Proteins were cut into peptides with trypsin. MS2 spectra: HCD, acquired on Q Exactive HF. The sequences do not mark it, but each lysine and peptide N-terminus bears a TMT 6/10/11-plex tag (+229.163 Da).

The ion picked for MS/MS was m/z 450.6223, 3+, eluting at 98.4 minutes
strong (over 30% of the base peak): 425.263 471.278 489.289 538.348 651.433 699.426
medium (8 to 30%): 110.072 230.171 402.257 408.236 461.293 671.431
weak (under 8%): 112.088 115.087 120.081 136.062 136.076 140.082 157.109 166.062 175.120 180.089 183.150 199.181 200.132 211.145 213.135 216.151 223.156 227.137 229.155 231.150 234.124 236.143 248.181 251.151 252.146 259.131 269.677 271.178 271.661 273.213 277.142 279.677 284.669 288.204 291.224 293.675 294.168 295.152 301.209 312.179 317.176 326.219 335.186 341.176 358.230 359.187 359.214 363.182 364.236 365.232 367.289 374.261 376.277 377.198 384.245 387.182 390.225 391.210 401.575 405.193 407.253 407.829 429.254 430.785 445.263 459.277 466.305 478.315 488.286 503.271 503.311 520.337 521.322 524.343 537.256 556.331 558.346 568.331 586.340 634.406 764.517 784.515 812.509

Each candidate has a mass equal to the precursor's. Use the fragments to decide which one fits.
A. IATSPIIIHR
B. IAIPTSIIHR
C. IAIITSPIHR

A
Ion types: b and y; matched: 10 for A, 7 for B and 4 for C.

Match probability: 95%
What each peak is:
110.072,immonium H
112.088,immonium R-NH3
157.109,y1-H2O
175.120,y1
213.135,y3++
230.171,whole tag
269.677,y4++
294.168,y2-H2O
295.152,y2-NH3
312.179,y2
326.219,y5++
364.236,internal IIH
407.253,y3-H2O
408.236,y3-NH3
425.263,y3
520.337,y4-H2O
521.322,y4-NH3
538.348,y4
634.406,y5-NH3
651.433,y5
671.431,a5
699.426,b5
784.515,a6
812.509,b6